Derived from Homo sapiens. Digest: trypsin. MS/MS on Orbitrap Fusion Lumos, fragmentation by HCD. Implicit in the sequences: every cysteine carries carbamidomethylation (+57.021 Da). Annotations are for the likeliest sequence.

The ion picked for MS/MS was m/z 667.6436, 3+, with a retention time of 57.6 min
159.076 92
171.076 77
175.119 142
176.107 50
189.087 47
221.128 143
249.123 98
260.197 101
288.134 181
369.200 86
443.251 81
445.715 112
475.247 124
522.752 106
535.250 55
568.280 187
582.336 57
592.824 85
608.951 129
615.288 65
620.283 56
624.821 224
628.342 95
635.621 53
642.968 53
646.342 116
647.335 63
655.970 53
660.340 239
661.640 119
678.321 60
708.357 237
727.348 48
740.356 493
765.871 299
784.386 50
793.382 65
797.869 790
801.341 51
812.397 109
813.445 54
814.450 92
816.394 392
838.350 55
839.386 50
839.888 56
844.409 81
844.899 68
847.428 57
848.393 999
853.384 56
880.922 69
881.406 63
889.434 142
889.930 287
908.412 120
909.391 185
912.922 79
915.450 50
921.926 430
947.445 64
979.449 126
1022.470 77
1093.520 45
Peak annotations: no assignments
Suggested sequence: no peptide assigned
Neutral mass: 1999.909 Da